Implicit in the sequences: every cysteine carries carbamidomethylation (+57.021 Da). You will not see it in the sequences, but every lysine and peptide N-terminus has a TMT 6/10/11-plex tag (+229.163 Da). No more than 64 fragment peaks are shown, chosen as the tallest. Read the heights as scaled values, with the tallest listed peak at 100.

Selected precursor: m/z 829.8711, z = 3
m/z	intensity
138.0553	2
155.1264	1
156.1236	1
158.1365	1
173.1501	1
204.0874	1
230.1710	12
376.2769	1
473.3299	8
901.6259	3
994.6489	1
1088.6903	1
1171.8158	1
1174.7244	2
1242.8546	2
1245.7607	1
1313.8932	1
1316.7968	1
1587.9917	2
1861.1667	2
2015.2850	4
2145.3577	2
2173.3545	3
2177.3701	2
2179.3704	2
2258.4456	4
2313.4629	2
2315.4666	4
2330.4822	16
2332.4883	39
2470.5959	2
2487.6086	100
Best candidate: LNKKAASGEAKPK [0.90]
PTMs: only the fixed ones | Chemical formula: C98[13C]20H204N23[15N]5O28 | Calculated mass: 2486.5923 Da | Precursor error: -0.3 ppm | Intensity explained: 61% | Measured neutral mass: 2486.591 Da | Order not shown by the fragments: N2-K4, S7-E9, A10-K11
Peak assignments:
138.0553	2	none
155.1264	1	none
156.1236	1	none
158.1365	1	none
173.1501	1	none
204.0874	1	none
230.1710	12	tag ion
376.2769	1	y1
473.3299	8	y2
901.6259	3	y4
994.6489	1	none
1088.6903	1	none
1171.8158	1	b4
1174.7244	2	y7
1242.8546	2	b5
1245.7607	1	y8
1313.8932	1	b6
1316.7968	1	y9
1587.9917	2	none
1861.1667	2	none
2015.2850	4	b11
2145.3577	2	y12
2173.3545	3	none
2177.3701	2	none
2179.3704	2	none
2258.4456	4	none
2313.4629	2	none
2315.4666	4	none
2330.4822	16	none
2332.4883	39	none
2470.5959	2	none
2487.6086	100	precursor

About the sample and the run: Sample organism: Homo sapiens. Sample details: strain: iPSC line with NKX2-1 GFP and SFTPC tdTomato reporters; material: iPSC-derived alveolar epithelial type 2 cells; genotype: doxycycline-inducible KRAS G12D in AAVS1; extract: whole proteome; tmt mix: doxycycline vs vehicle. The peptides result from digestion with trypsin. The mass spectrometer was Q Exactive HF-X. Peaks come from MaxQuant's processed lists, in which most multiply charged fragments are given as 1+.